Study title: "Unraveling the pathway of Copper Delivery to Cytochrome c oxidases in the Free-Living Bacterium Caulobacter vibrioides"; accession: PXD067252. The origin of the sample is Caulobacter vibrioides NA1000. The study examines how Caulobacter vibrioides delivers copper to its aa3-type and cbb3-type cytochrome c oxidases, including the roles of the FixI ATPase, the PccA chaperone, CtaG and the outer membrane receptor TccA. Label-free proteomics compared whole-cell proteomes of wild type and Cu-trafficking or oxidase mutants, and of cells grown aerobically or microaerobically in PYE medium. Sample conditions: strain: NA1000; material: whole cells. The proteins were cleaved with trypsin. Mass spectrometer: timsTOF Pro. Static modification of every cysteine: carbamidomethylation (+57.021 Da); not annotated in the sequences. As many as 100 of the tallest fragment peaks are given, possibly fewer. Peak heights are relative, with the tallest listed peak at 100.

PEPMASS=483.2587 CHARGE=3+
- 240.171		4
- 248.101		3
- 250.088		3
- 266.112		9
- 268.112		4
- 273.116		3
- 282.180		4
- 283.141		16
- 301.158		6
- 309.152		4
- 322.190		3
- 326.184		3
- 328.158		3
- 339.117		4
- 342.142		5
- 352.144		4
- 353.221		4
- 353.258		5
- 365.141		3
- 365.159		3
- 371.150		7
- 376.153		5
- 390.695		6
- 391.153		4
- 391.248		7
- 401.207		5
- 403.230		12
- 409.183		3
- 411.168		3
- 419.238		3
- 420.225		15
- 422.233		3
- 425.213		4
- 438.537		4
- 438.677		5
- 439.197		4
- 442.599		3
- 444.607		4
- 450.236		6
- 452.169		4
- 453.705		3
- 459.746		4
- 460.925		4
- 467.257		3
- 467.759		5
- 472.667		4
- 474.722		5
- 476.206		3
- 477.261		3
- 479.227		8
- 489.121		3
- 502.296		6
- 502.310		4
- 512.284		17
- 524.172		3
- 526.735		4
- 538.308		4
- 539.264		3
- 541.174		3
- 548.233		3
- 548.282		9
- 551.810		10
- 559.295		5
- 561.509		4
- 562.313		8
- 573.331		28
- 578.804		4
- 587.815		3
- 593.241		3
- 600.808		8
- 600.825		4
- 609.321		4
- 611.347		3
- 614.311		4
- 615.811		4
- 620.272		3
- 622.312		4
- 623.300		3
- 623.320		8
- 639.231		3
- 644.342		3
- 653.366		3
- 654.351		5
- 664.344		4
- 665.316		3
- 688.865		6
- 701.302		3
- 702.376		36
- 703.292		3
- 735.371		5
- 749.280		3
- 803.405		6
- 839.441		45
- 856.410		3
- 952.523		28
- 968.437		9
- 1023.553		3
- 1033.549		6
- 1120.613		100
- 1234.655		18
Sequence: AAANPALHEAVIDR, 0.99
Modifications: none
Calculated monoisotopic mass: 1446.7579 Da
Precursor error: -2.5 ppm
Matched intensity: 56%
Bond coverage: 10 of 13
Protein: DUF2336 domain-containing protein (CCNA_02720, A0A0H3CBC6)
Location: 166-179
Species: Caulobacter vibrioides
Order taken from the database: I12-R14
Peak labels:
mz,ion
403.230,y3+
502.296,y4+
573.331,y5+
702.376,y6+
839.441,y7+
420.225,y7++
952.523,y8+
1023.553,y9+
512.284,y9++
1120.613,y10+
1234.655,y11+
688.865,y13++
328.158,b4+
425.213,b5+
273.116,y2-NH3+
467.759,y8-H2O++
551.810,y10-H2O++
609.321,y11-NH3++
644.342,y12-H2O++
479.227,b6-NH3+
477.261,prec-H2O+++
282.180,int(PAL)
283.141,int(ANP)
322.190,int(ALH)
419.238,int(PALH)
548.282,int(PALHE)